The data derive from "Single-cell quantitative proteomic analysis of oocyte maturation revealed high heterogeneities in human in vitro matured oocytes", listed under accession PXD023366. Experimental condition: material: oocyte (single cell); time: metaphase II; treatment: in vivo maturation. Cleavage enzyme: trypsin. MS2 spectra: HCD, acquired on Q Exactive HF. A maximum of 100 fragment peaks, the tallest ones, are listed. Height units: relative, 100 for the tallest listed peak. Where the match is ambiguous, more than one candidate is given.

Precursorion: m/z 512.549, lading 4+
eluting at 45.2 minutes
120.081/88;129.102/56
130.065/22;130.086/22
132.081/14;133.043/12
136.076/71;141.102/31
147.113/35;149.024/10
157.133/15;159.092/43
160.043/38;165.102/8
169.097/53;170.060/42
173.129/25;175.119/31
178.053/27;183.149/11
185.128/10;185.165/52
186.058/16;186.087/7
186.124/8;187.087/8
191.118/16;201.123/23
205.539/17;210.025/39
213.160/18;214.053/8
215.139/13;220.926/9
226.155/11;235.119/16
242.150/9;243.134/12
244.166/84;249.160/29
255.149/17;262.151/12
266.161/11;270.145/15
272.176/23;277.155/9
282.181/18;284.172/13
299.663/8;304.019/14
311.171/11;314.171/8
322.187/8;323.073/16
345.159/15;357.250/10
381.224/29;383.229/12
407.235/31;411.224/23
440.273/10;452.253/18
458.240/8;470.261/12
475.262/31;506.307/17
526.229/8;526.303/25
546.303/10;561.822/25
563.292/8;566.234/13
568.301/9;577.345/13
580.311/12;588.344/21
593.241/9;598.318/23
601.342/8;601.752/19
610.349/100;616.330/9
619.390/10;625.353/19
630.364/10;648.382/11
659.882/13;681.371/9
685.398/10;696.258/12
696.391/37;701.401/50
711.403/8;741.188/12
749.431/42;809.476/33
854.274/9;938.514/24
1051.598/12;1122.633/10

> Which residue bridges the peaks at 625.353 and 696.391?
A gap of 71.038 fits alanine (A), residue mass 71.037.

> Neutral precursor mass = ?
Mass (neutral) 2046.167 Da, computed as (m/z − 1.00728) × 4.

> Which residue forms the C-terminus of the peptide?
Lysine, symbol K.

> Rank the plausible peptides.
ISSIQSIVPALEIANAHRK [good, 95%]

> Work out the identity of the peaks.
ion	m/z
y_1-H2O	129.102
y_1-NH3	130.086
y_1	147.113
a_2	173.129
b_2	201.123
b_3-H2O	270.145
int. PAL	282.181
int. ALE	314.171
b_4-H2O	383.229
y_11³⁺	407.235
int. PALE	411.224
y_3	440.273
y_9²⁺	526.303
y_10²⁺	561.822
b_6-H2O	598.318
y_11-H2O²⁺	601.342
y_11²⁺	610.349
b_6	616.330
y_5	625.353
y_12²⁺	659.882
y_6	696.391
b_7-H2O	711.403
y_7	809.476
y_8	938.514
y_9	1051.598
y_10	1122.633

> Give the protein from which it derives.
60 kDa heat shock protein, mitochondrial (HSPD1, P10809), residues 251 to 269.